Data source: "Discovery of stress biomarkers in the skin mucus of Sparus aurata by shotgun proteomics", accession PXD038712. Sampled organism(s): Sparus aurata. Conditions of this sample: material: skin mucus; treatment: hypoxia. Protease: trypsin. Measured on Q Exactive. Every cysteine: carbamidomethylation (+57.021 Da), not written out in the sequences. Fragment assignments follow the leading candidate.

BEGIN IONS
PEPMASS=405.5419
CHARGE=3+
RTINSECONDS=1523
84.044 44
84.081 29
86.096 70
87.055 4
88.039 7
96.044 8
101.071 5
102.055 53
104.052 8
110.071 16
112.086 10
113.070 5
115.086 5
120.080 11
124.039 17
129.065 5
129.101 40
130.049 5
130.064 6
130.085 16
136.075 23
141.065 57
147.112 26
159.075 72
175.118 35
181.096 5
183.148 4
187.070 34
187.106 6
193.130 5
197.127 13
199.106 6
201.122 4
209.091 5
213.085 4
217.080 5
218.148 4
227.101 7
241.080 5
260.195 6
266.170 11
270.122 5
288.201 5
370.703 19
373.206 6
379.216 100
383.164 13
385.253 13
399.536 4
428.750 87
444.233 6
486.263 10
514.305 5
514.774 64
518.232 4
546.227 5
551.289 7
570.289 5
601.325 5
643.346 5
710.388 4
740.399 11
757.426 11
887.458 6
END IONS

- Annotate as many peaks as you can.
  {"175.118": "y1", "266.170": "y4++", "757.426": "y6", "379.216": "y6++", "428.750": "y7++", "486.263": "y8++", "514.774": "y9++", "187.070": "b2", "514.305": "y4-NH3", "643.346": "y5-NH3", "740.399": "y6-NH3", "370.703": "y6-NH3++", "570.289": "y10-H2O++", "159.075": "a2", "399.536": "precursor-H2O+++", "197.127": "internal-VP", "199.106": "internal-PE-CO", "201.122": "internal-SI", "209.091": "internal-PE-H2O", "217.080": "internal-ES", "227.101": "internal-PE", "84.044": "imm(E-H2O)", "86.096": "imm(L/I)", "88.039": "imm(D)", "102.055": "imm(E)", "112.086": "imm(R-NH3)"}

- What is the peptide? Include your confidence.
  GEGDVPESIRR
Estimated probability: 0.99

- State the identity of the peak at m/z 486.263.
  m/z 486.263: y8++, the last 8 residues (DVPESIRR), charge 2+.

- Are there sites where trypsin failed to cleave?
  1 left uncut: after R10.

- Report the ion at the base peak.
  The peak at m/z 379.216 comes from y6++, that is, the last 6 residues (PESIRR), charge 2+.

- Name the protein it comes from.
  UDP-glucose 4-epimerase (GALE, A0A671YU19), residues 41 to 51.